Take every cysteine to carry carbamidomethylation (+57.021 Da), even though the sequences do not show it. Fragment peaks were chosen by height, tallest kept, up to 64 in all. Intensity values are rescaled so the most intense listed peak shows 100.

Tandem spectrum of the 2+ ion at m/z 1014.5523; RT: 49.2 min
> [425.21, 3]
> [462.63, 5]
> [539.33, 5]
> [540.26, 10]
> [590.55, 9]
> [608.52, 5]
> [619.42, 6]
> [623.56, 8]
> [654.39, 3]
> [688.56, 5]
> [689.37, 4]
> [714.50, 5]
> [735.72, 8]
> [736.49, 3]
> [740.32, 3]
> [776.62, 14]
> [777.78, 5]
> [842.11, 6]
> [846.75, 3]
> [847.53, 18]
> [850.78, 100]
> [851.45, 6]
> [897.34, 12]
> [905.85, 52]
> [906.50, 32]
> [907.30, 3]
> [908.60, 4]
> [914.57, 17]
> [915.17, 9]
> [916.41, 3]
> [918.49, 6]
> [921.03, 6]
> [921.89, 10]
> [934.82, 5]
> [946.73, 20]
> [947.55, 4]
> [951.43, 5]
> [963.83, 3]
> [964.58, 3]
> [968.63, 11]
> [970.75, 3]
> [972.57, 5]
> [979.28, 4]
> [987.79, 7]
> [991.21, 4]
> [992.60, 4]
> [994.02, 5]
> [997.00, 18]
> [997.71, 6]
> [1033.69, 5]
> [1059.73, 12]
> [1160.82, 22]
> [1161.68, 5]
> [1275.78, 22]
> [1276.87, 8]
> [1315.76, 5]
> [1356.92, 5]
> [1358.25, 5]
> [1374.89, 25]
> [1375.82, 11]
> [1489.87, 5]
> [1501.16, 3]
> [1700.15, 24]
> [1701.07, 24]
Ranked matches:
* TVQPIDVDTIVASVEKTGR	near certain, 99%
PTMs: none
Calculated mass: 2027.0899 Da
Precursor error: +0.1 ppm
Matched intensity: 62%
Bonds covered: 11 of 18
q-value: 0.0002
Precursor neutral mass: 2027.090 Da
Residues the ladder does not order: T1-V2, P4-I5, S13-V14, E15-R19
Labelled peaks: 539.33 is b5, 590.55 is y5, 654.39 is b6, 735.72 is b7-H2O, 776.62 is y7, 777.78 is y7 13C, 847.53 is y8, 850.78 is y16++, 851.45 is b8-NH3, 905.85 is y17-H2O++, 914.57 is y17++, 946.73 is y9, 947.55 is y9 13C, 1059.73 is y10, 1160.82 is y11, 1161.68 is y11 13C, 1275.78 is y12, 1276.87 is y12 13C, 1356.92 is y13-H2O, 1374.89 is y13, 1375.82 is y13 13C, 1489.87 is y14, 1700.15 is y16, 1701.07 is y16 13C

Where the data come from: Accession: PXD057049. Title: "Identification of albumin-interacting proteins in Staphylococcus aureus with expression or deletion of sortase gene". This one is from Staphylococcus aureus. Experimental condition: genotype: srtA deletion; treatment: albumin bait; extract: albumin pull-down. The protease used was trypsin. Mass spectrometer: LTQ Orbitrap Elite. Fragmentation method: CID. Fragment m/z values are accurate only to about 0.5.